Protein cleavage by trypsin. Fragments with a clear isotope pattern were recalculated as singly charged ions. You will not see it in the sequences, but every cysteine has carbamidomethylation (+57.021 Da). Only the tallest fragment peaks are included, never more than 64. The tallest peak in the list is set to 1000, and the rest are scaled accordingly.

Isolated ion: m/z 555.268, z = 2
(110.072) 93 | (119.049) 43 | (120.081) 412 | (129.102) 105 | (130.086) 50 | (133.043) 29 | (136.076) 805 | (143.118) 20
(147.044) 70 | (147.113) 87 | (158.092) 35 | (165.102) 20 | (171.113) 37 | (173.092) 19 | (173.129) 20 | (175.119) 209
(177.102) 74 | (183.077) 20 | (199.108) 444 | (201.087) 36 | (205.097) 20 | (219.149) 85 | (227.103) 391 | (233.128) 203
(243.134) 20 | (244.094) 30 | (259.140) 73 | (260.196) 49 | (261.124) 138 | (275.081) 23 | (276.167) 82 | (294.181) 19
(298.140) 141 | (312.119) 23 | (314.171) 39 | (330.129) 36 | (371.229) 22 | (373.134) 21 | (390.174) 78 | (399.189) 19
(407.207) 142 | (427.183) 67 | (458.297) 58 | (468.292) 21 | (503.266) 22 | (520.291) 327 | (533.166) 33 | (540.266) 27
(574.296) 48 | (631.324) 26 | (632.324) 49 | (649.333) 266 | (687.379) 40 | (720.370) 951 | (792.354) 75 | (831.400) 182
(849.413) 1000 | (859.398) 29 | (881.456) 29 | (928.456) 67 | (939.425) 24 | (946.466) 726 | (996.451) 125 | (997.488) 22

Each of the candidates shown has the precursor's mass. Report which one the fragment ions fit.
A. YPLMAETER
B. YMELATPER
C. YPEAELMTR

Answer: C

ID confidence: 0.99
Labelled peaks:
136.076: immonium Y
158.092: y1-NH3
173.092: int(EA-CO)
175.119: y1
183.077: int(EA-H2O)
199.108: int(PE-CO)
201.087: int(EA)
227.103: int(PE)
233.128: a2
243.134: int(EL)
259.140: y2-NH3
261.124: b2
276.167: y2
298.140: int(PEA)
312.119: int(EAE-H2O)
314.171: int(AEL)
330.129: int(EAE)
407.207: y3
427.183: int(PEAE)
503.266: y4-NH3
520.291: y4
540.266: int(PEAEL)
631.324: y5-H2O
649.333: y5
720.370: y6
831.400: y7-H2O
849.413: y7
928.456: y8-H2O
946.466: y8